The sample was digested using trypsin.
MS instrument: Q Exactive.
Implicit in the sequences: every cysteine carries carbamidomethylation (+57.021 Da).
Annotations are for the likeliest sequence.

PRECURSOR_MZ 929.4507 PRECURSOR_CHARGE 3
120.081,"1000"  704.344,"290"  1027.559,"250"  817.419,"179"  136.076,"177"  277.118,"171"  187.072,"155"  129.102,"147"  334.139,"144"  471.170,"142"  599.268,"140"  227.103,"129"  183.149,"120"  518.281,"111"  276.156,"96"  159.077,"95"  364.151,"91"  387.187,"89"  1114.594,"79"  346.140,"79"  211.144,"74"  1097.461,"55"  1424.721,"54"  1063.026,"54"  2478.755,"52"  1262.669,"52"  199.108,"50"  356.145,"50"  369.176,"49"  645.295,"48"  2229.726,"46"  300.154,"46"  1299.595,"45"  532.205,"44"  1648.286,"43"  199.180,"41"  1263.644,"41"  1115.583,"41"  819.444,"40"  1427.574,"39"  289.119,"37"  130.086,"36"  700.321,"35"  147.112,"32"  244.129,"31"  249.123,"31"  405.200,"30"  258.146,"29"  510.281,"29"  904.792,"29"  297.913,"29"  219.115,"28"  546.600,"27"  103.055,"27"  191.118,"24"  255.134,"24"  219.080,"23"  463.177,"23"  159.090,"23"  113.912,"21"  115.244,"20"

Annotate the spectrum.
147.11 → y1+ +K
276.16 → y2+ +E
405.20 → y3+ +E
518.28 → y4+ +L
704.34 → y6+ +GE
817.42 → y7+ +I
1027.56 → y9+ +PI
1114.59 → y10+ +S
1424.72 → y12+ +YF
187.07 → b2+ +DA
334.14 → b3+ +F
463.18 → b4+ +E
129.10 → y1-H2O+
130.09 → y1-NH3+
258.15 → y2-H2O+
387.19 → y3-H2O+
532.21 → b5-H2O+
645.30 → b6-H2O+
159.08 → a2+
183.15 → int(LP-CO)
199.11 → int(PE-CO)
211.14 → int(LP)
227.10 → int(PE)
244.13 → int(DK)
249.12 → int(FE-CO)
277.12 → int(FE)
300.15 → int(IGE)
346.14 → int(FES-H2O)
356.15 → int(PEE)
364.15 → int(FES)
471.17 → int(PEED)
599.27 → int(PEEDK)
120.08 → imm. F
136.08 → imm. Y

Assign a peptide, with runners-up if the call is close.
DAFESLPEEDKTYFSPIIGELEEK (99%)

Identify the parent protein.
Lipoprotein (TPE_0614, S5ZSP2, Treponema pedis), residues 221 to 244.

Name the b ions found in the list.
b2, b3 and b4.